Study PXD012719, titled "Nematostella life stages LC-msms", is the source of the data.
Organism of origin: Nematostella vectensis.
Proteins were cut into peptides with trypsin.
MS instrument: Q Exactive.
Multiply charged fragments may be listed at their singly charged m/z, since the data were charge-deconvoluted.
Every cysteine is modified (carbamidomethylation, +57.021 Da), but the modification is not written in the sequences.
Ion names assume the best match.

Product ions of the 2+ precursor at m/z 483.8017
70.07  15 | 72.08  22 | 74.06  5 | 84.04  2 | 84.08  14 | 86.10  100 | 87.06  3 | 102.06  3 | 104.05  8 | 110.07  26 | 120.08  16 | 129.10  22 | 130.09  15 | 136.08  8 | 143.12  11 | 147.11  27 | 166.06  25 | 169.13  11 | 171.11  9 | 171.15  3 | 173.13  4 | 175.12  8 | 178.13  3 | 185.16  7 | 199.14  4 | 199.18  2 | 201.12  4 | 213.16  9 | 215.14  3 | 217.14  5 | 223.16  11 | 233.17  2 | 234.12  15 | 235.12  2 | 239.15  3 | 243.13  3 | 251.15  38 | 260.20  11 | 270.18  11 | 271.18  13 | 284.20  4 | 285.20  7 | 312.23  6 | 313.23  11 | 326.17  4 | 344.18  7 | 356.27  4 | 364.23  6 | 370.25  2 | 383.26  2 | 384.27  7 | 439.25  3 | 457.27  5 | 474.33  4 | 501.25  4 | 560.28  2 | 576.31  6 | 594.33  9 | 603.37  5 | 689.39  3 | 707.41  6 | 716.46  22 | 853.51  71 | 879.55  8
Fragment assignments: y1 +K (147.11), y2 +L (260.20), y4 +TL (474.33), y5 +E (603.37), y6 +L (716.46), y7 +H (853.51), b2 +IH (251.15), b3 +L (364.23), b5 +ET (594.33), b6 +L (707.41), y1-H2O (129.10), y1-NH3 (130.09), b5-H2O (576.31), b6-H2O (689.39), a2 (223.16), internal TL (215.14), internal LE (243.13), internal LET-H2O (326.17), internal LET (344.18), internal LETL (457.27), immonium T (74.06), immonium E-H2O (84.04), immonium K-NH3 (84.08), immonium L/I (86.10), immonium E (102.06), immonium H (110.07)
Candidate peptides:
1. IHLETLLK | confident, 99%
PTMs: none; Calculated mass: 965.5910 Da; Cleavages seen: 7 of 7; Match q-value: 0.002; Observed mass: 965.589 Da; Termini: one end was not made by the enzyme; Residues the ladder does not order: none